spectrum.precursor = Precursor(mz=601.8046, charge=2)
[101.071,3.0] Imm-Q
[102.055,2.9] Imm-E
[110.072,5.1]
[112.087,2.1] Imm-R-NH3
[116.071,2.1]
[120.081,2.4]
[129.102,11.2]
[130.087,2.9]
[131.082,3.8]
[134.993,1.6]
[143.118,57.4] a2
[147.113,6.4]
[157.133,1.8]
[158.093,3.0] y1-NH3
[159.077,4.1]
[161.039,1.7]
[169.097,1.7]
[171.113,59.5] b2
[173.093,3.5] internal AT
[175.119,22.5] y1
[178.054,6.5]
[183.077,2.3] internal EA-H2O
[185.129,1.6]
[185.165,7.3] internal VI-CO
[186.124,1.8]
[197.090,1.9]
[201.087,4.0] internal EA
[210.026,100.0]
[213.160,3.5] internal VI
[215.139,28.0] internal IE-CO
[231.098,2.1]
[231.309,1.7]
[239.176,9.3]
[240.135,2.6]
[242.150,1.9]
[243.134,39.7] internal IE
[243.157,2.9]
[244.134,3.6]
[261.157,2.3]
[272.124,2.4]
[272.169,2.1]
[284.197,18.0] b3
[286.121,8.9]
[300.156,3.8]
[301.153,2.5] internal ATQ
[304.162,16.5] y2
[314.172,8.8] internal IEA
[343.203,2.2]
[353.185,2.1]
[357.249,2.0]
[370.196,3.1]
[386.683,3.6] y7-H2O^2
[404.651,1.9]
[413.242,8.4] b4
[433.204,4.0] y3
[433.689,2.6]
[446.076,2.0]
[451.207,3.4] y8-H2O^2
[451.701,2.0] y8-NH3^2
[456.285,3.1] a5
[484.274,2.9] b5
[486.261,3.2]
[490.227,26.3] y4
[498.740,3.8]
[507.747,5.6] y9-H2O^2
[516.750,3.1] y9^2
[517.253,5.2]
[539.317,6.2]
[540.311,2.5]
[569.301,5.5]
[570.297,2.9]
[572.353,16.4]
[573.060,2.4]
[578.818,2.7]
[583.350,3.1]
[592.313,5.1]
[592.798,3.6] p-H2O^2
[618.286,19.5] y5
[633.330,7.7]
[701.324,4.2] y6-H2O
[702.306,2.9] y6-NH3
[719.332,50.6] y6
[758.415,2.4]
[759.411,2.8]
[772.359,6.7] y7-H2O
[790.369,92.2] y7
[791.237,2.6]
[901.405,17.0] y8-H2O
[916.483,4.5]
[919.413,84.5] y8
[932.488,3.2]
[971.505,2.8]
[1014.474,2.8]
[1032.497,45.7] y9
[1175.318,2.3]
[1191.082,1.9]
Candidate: AVIEATQGEER, 99%
Modified residues: none | Monoisotopic mass: 1201.5939 Da | Error: +0.6 ppm | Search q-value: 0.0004 | Protein match: 30S ribosomal protein S1 (rpsA, A0AAW9CY54) | Taxon: Burkholderia thailandensis | Order not fixed by the main ion series: A1-V2

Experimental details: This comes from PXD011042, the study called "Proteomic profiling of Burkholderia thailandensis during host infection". The study covers Homo sapiens and Burkholderia thailandensis. The study applies BONCAT labelling (azidonorleucine incorporated through an engineered methionyl-tRNA synthetase, then biotin click chemistry and streptavidin enrichment) to Burkholderia thailandensis. It profiles the bacterial proteome during infection of A549 human lung epithelial cells and compares it with bacterial monoculture in LB. Input lysates and enriched eluates were analysed, with three biological replicates per condition for the quantitative comparison. Experimental condition: extract: total lysate (input); fraction: gel band 10. The digesting enzyme was trypsin. The data come from Q Exactive.